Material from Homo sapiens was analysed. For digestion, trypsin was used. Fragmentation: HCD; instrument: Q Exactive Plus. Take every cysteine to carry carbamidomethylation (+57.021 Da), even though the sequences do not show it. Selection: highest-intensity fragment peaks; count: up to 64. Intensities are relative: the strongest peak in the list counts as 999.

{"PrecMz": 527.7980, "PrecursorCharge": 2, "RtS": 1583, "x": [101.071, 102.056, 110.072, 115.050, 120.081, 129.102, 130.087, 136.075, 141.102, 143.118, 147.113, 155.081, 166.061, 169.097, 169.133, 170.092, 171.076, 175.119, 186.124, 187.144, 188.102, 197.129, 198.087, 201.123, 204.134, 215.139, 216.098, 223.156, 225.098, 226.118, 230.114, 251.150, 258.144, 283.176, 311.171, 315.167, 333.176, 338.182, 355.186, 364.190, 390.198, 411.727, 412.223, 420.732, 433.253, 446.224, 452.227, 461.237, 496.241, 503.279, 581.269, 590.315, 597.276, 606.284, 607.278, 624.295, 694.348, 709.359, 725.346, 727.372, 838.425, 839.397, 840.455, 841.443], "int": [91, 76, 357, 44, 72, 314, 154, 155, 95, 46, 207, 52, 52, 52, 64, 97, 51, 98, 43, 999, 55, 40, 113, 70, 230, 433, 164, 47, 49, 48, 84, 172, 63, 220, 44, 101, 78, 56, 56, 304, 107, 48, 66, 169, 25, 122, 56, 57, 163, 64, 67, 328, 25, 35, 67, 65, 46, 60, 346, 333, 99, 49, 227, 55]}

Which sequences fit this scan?
TIIHSINEK (almost certain)

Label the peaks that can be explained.
E immonium 102.056; H immonium 110.072; y1-H2O 129.102; y1-NH3 130.087; y1 147.113; a2 187.144; b2-H2O 197.129; SI internal 201.123; b2 215.139; IH-CO internal 223.156; HS internal 225.098; IH internal 251.150; y2-H2O 258.144; SIN internal 315.167; IHS internal 338.182; y6-H2O++ 355.186; y6++ 364.190; y3 390.198; y7-H2O++ 411.727; y7-NH3++ 412.223; y7++ 420.732; HSIN internal 452.227; y4 503.279; y5 590.315; y6-H2O 709.359; y6 727.372; y7 840.455
Probable second peptide in the scan: GGTLTQYEGK [z=2] - b2 115.050; y2 204.134; b3 216.098; y3 333.176; y4 496.241; y5 624.295; y6 725.346; y7 838.425